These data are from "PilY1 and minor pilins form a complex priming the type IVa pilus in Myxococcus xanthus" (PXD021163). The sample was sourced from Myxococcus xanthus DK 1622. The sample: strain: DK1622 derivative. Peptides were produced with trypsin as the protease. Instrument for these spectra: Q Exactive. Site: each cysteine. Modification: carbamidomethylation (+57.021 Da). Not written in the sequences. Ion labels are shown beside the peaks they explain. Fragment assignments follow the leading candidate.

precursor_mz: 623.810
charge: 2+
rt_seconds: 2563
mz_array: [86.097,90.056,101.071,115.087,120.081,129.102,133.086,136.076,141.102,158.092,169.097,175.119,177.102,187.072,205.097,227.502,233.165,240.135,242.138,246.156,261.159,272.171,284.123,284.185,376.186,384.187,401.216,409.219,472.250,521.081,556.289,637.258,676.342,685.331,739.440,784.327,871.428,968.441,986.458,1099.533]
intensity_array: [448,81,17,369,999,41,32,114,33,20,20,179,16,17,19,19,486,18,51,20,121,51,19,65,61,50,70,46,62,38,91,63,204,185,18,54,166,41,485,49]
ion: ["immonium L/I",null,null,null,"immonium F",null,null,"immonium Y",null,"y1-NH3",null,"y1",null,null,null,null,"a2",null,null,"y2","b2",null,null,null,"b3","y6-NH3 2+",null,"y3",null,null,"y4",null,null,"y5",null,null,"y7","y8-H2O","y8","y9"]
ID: FLDSVEFYAR (99%)
Elemental formula: C59H83N13O17; Calculated monoisotopic mass: 1245.6030 Da; Protein: Lipoprotein (MXAN_1243, Q1DCX1); Position in protein: 107-116; Protein's organism: Myxococcus xanthus; Observed mass: 1245.605 Da; Order taken from the database: S4-V5